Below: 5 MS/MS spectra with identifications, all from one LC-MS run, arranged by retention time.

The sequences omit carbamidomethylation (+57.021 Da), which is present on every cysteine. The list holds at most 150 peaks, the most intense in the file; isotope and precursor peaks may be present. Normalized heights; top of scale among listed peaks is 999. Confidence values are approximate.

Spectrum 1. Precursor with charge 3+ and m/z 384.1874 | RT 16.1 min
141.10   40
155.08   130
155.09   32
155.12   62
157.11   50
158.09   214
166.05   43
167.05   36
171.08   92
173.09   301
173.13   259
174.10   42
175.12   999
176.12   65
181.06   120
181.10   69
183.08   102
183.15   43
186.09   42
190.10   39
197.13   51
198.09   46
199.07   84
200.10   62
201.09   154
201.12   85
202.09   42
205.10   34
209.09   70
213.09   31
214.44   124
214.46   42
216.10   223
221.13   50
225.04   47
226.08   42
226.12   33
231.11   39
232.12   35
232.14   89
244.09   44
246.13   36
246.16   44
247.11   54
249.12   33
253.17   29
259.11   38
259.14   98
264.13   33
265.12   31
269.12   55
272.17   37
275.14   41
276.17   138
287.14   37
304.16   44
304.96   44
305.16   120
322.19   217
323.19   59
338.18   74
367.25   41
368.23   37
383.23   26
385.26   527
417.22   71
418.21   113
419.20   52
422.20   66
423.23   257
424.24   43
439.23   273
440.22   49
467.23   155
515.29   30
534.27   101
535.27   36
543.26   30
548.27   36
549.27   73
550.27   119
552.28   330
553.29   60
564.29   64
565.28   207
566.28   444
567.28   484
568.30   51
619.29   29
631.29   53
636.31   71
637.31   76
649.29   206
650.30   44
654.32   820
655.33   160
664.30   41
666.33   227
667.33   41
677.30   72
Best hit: AVSEQSPNYR
Confidence: fairly high, 90%
Competing matches: -
What each peak is:
157.11	y1-H2O
158.09	y1-NH3
175.12	y1
176.12	y1 M+1
275.14	y4^2
338.18	y2
549.27	y4
619.29	y5-NH3
636.31	y5

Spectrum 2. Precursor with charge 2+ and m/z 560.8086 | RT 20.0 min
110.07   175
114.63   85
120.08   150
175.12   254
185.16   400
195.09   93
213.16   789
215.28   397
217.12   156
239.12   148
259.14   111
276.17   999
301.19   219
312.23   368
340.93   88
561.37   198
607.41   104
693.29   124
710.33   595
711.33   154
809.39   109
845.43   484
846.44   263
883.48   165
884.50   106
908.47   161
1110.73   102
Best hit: LVVVPGEHDR
Confidence: fairly high, 90%
Competing matches: -
What each peak is:
110.07	Imm-H
175.12	y1
185.16	a2
213.16	b2
312.23	b3
693.29	y6-NH3
710.33	y6
809.39	y7
908.47	y8

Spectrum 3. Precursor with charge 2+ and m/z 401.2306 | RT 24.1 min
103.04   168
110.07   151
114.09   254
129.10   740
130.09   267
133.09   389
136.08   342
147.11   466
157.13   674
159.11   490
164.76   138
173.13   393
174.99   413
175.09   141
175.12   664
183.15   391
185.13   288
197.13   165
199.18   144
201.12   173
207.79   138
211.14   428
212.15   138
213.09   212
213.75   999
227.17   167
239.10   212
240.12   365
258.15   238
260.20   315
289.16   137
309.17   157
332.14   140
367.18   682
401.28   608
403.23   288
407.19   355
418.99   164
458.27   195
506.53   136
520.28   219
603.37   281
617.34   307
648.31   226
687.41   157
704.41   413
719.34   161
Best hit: LAPLMEK
Confidence: fairly high, 95%
Competing matches: -
What each peak is:
129.10	y1-H2O
130.09	y1-NH3
147.11	y1
157.13	a2
185.13	b2
258.15	y2-H2O
309.17	y5^2
407.19	y3
520.28	y4
617.34	y5

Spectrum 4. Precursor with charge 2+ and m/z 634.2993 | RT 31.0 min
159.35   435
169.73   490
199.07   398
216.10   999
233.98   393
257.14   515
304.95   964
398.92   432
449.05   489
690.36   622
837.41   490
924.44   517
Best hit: SQQSFEEVSAR
Confidence: fairly high, 90%
Competing matches: -
What each peak is:
199.07	b2-NH3
216.10	b2
690.36	y6
837.41	y7
924.44	y8

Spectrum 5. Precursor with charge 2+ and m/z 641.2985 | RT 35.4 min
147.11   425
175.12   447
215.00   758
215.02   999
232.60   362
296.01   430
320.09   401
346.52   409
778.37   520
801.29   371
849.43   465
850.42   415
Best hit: M[Oxidation]GDLAGGNVEFR
Confidence: fairly high, 90%
Competing matches: -
What each peak is:
175.12	y1
320.09	b3
778.37	y7
849.43	y8

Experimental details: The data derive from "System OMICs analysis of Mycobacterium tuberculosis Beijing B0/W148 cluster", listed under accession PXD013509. Sampled organism(s): Mycobacterium tuberculosis. Proteogenomic and multi-omics characterisation of Mycobacterium tuberculosis strain RUS_B0, a representative of the Beijing B0/W148 cluster, compared with reference strain H37Rv. Label-free proteomics of cultured cells was combined with genome and RNA-seq data to find expression differences, correct gene start sites and identify new genes; the H37Rv proteome came from a separate dataset. Recorded for this sample: material: cells; medium: Middlebrook 7H9 with OADC; extract: whole-cell lysate, in-gel trypsin digest. Digestion of the proteins employed trypsin. Instrument of acquisition: Q Exactive.